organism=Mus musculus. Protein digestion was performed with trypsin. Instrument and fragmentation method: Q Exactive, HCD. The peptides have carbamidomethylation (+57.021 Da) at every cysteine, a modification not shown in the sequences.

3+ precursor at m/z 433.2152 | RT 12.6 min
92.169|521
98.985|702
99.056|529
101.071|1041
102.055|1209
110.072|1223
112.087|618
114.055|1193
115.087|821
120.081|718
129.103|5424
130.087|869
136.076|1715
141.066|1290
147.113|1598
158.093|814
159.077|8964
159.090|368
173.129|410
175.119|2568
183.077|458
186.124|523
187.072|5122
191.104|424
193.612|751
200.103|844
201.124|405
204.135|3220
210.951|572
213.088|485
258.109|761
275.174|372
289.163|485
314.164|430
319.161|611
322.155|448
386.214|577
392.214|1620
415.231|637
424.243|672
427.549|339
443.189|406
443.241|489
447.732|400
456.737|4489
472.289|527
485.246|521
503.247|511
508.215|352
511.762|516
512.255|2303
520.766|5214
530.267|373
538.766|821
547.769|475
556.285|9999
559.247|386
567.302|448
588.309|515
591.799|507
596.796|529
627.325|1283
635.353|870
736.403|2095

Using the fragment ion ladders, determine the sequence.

A precursor at m/z 433.2152 with charge 3+ means a neutral mass of 1296.624 Da.

From a start of water plus a proton (19.018), the y ions read from the C-terminal end:
y1 175.119: +156.101 = R
y? 289.163: +114.044 = possibly N, or G + G
y? 386.214: +97.051 = P
y? 443.241: +57.027 = G
y? 530.267: +87.026 = S
y? 627.325: +97.058 = P
Going from the last y ion to the whole peptide (MH+): 670.31 = a gap of unknown composition

Reading the b ions from the N-terminus, with a proton (1.007) as the start:
b? 187.072: +186.065 = a gap that fits W, or A + D, or E + G (order open)
b? 258.109: +71.037 = A

Between the cleavages of b 258.109 and y 627.325, by the precursor mass: 413.20 = a gap of unknown composition

Reading, N- to C-terminus: [186.065 Da]A[413.20 Da]PSGP[114.044 Da]R (unresolved stretches are given as masses).

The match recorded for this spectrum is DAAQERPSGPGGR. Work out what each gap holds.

Gap 186.065 -> DA (186.064)
Gap 413.20 -> QER (413.202)
Gap 114.044 -> GG (114.043)
The whole peptide comes to 1296.617 Da, against 1296.624 measured.

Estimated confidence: 99%
Explained peaks: 556.285 y11^2 | 159.077 a2 | 520.766 y10^2 | 187.072 b2 | 456.737 y9^2 | 175.119 y1 | 512.255 y6-18 | 392.214 y8^2 | 627.325 y7 | 102.055 immonium E | 101.071 immonium Q | 200.103 int. AQ | 158.093 y1-17 | 258.109 b3 | 193.612 y4^2 | 112.087 immonium R-17 | 386.214 y4 | 485.246 int. AQER | 511.762 y10-18^2 | 591.799 y12^2 | 443.241 y5 | 289.163 y3 | 547.769 y11-17^2 | 314.164 y7^2 | 447.732 y9-18^2 | 530.267 y6